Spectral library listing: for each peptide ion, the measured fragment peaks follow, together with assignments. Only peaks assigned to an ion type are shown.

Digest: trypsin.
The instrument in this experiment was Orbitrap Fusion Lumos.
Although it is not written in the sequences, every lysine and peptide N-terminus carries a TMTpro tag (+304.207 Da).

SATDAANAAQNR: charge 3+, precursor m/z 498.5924
m=158.092;h=4 (y1-NH3)
m=175.119;h=7 (y1)
m=186.087;h=7 (internal-AN)
m=199.071;h=3 (internal-TD-H2O)
m=217.082;h=3 (internal-TD)
m=257.124;h=5 (internal-AAN)
m=272.135;h=6 (y2-NH3)
m=289.162;h=7 (y2)
m=392.247;h=15 (b1)
m=400.193;h=6 (y3-NH3)
m=417.220;h=20 (y3)
m=435.290;h=4 (a2)
m=445.272;h=4 (b2-H2O)
m=463.284;h=25 (b2)
m=471.230;h=4 (y4-NH3)
m=488.257;h=42 (y4)
m=536.336;h=2 (a3)
m=542.266;h=2 (y5-NH3)
m=546.321;h=15 (b3-H2O)
m=559.294;h=34 (y5)
m=564.331;h=10 (b3)
m=656.310;h=16 (y6-NH3)
m=661.347;h=3 (b4-H2O)
m=673.337;h=46 (y6)
m=679.358;h=100 (b4)
m=722.400;h=3 (a5)
m=727.346;h=11 (y7-NH3)
m=732.385;h=2 (b5-H2O)
m=744.374;h=14 (y7)
m=750.395;h=34 (b5)
m=793.440;h=2 (a6)
m=798.382;h=4 (y8-NH3)
m=803.422;h=2 (b6-H2O)
m=815.408;h=3 (y8)
m=821.432;h=13 (b6)
m=913.411;h=2 (y9-NH3)
m=930.437;h=2 (y9)
m=935.472;h=1 (b7)
Chance of being right: 99%

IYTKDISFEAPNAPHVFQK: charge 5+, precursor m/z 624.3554
m=120.080;h=78 (Imm-F)
m=283.139;h=10 (internal-APN)
m=305.214;h=9 (cleaved tag)
m=418.299;h=24 (b1)
m=447.925;h=14 (y9³⁺)
m=451.319;h=28 (y1)
m=481.787;h=9 (y5²⁺)
m=530.316;h=21 (y6²⁺)
m=557.859;h=39 (b4²⁺)
m=565.834;h=9 (y7²⁺)
m=579.377;h=15 (y2)
m=581.364;h=13 (b2)
m=615.373;h=100 (b5²⁺)
m=671.381;h=54 (y9²⁺)
m=706.425;h=35 (b7-H2O²⁺)
m=706.917;h=35 (b7-NH3²⁺)
m=715.430;h=38 (b7²⁺)
m=726.447;h=33 (y3)
m=825.512;h=9 (y4)
m=853.483;h=11 (b9²⁺)
m=1059.623;h=14 (y6)
Chance of being right: 99%

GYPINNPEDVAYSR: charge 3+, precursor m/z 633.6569
m=227.102;h=3 (internal-PE)
m=229.093;h=2 (internal-NN)
m=245.124;h=2 (y2-NH3)
m=262.151;h=3 (y2)
m=305.215;h=2 (cleaved tag)
m=324.119;h=1 (internal-PED-H2O)
m=325.186;h=5 (internal-PIN)
m=342.129;h=9 (internal-PED)
m=362.236;h=14 (b1)
m=425.214;h=5 (y3)
m=459.718;h=3 (y8-H2O²⁺)
m=468.724;h=11 (y8²⁺)
m=496.251;h=15 (y4)
m=497.303;h=16 (a2)
m=512.234;h=2 (internal-PEDVA)
m=525.299;h=100 (b2)
m=595.318;h=20 (y5)
m=622.354;h=3 (b3)
m=675.300;h=1 (internal-PEDVAY)
m=692.336;h=1 (y6-H2O)
m=693.323;h=1 (y6-NH3)
m=707.440;h=7 (a4)
m=710.345;h=22 (y6)
m=735.435;h=20 (b4)
m=821.378;h=9 (y7-H2O)
m=839.387;h=13 (y7)
m=849.479;h=8 (b5)
m=918.421;h=2 (y8-H2O)
m=936.440;h=37 (y8)
m=946.498;h=2 (b6-NH3)
m=963.521;h=5 (b6)
m=1033.463;h=2 (y9-NH3)
m=1050.481;h=7 (y9)
m=1147.499;h=4 (y10-NH3)
m=1164.525;h=8 (y10)
Chance of being right: 99%

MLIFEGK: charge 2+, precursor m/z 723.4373
m=305.214;h=35 (cleaved tag)
m=436.255;h=81 (b1)
m=451.318;h=47 (y1)
m=508.342;h=43 (y2)
m=549.339;h=100 (b2)
m=662.422;h=58 (b3)
m=784.452;h=85 (y4)
m=897.542;h=45 (y5)
m=1010.620;h=44 (y6)
Chance of being right: 99%